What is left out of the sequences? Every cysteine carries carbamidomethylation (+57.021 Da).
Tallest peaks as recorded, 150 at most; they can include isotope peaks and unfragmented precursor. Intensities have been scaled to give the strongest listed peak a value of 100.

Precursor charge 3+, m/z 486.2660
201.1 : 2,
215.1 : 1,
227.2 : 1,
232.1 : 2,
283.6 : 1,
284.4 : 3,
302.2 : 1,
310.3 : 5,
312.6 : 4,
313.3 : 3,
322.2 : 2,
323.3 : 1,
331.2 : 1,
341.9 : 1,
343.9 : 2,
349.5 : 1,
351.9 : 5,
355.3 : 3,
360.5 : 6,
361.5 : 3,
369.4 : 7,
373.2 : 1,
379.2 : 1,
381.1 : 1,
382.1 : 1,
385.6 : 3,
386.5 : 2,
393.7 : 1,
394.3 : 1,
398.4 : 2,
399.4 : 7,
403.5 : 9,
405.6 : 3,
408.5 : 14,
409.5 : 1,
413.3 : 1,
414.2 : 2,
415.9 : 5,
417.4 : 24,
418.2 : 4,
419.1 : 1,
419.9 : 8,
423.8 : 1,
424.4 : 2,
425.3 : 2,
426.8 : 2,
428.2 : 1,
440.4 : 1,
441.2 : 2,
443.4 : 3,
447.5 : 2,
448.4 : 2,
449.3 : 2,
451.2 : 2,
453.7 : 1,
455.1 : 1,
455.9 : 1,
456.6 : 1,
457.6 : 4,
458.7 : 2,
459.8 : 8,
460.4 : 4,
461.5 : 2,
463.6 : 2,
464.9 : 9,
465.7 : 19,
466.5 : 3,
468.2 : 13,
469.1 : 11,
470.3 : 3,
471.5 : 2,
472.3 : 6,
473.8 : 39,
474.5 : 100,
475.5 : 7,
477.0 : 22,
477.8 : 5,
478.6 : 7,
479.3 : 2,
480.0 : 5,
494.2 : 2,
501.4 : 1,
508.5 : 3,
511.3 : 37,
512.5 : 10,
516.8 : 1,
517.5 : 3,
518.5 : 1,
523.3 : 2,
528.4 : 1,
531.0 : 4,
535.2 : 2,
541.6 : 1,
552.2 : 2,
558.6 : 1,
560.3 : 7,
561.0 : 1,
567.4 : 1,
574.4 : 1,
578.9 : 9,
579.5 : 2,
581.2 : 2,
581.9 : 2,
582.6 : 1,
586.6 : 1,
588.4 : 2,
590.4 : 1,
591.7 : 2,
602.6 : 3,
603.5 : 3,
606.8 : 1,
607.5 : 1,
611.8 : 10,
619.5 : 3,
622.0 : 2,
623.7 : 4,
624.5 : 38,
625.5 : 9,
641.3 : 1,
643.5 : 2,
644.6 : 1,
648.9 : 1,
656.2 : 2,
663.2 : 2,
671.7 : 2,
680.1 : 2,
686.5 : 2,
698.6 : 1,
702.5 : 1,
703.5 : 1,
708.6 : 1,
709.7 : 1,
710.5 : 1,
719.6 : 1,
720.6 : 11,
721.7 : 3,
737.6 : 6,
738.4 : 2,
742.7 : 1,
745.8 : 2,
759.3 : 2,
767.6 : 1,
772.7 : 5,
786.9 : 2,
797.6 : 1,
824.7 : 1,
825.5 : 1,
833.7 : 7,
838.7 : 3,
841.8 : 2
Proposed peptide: FRDVTTLLSNYK, 0.99
Mods: none
Molecular formula: C66H105N17O20
Calculated mass: 1455.7722 Da
Explained intensity: 31%
Matched peaks: b8++ 473.8, y5 624.5, y4 511.3, b7++ 417.4, b7-H2O++ 408.5, b6 720.6, y4 isotope 512.5, y5 isotope 625.5, b8-H2O++ 464.9, b7 833.7, y6 737.6, b5 619.5, b6 isotope 721.7, y7 838.7, y6 isotope 738.4

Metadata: Organism of origin: Selaginella moellendorffii. Sample details: run type: fraction series; material: green tissue; extract: native protein extract, size exclusion chromatography; fraction: SEC fraction 30. The peptides come from proteins digested with trypsin. Mass spectrometer used: Orbitrap Fusion Lumos. Fragment tolerance: 0.5 m/z.